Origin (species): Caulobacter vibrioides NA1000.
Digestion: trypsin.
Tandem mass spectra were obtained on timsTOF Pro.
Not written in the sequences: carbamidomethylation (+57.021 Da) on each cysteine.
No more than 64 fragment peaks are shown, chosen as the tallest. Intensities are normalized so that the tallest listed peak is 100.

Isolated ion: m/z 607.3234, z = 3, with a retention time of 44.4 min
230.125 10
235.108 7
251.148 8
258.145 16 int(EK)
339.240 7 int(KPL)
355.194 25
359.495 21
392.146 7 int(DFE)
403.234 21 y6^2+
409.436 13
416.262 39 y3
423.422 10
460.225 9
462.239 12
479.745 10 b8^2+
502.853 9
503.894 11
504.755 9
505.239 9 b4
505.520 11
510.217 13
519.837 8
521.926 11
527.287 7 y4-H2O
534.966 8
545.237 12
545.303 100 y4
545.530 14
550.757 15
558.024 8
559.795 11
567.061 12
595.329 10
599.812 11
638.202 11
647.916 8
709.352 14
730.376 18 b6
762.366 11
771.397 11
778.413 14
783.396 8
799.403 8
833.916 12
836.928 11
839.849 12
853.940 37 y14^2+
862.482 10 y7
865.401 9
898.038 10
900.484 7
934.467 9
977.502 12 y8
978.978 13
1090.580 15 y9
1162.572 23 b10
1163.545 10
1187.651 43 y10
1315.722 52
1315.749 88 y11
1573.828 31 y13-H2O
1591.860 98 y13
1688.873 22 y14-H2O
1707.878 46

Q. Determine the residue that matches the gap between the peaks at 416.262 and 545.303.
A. With a residue mass of 129.043, glutamate (E) matches the gap of 129.041.

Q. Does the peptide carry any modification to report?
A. No modifications to list.

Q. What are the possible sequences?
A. IDFEKPLDGFLELQR - 0.99

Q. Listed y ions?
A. y3, y4, y6, y7, y8, y9, y10, y11, y13 and y14.

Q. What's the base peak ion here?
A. It is y4 at m/z 545.303: the last 4 residues (ELQR), charge 1+.

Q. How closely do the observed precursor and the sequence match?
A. Calculated m/z 607.3245 implies an error of -1.8 ppm.

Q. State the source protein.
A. TetR-family transcriptional regulator (CCNA_02691, A0A0H3CAH4), residues 96 to 110.